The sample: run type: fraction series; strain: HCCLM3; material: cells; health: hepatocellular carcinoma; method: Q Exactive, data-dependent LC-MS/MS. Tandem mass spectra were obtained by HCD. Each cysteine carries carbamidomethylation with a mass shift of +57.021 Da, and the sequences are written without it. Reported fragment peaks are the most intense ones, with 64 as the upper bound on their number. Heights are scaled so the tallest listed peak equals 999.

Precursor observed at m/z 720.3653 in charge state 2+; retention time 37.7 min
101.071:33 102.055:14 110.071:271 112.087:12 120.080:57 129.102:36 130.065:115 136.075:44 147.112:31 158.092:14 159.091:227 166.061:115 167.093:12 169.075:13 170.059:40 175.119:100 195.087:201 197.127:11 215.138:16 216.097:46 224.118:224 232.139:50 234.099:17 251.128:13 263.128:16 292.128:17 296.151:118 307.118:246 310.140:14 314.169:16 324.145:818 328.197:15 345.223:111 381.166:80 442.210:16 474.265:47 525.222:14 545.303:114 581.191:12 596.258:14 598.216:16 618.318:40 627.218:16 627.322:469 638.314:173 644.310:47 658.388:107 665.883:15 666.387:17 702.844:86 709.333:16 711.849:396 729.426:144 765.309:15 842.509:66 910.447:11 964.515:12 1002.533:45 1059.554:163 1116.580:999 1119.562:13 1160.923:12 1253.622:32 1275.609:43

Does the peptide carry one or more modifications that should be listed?
No, nothing to report.

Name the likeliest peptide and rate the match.
- WHGGCLALAELGR (prob. 0.99)

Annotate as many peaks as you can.
E immonium = 102.055 | H immonium = 110.071 | R-NH3 immonium = 112.087 | y1-NH3 = 158.092 | W immonium = 159.091 | HG-CO internal = 167.093 | y1 = 175.119 | HG internal = 195.087 | y2 = 232.139 | a2 = 296.151 | LAE internal = 314.169 | b2 = 324.145 | y3-NH3 = 328.197 | y3 = 345.223 | b3 = 381.166 | y4 = 474.265 | y5 = 545.303 | b5 = 598.216 | y12-H2O++ = 618.318 | y12++ = 627.322 | y6 = 658.388 | precursor-NH3++ = 711.849 | y7 = 729.426 | y8 = 842.509 | y9 = 1002.533 | y10 = 1059.554 | y11 = 1116.580 | y12 = 1253.622

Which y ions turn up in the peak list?
y1, y2, y3, y4, y5, y6, y7, y8, y9, y10, y11 and y12.

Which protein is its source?
Tubulin-specific chaperone D (TBCD, Q9BTW9), residues 416 to 428.

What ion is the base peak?
The peak at m/z 1116.580 belongs to y11, i.e. the last 11 residues (GGCLALAELGR), charge 1+.

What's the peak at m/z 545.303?
m/z 545.303 = y5; the last 5 residues (AELGR), charge 1+.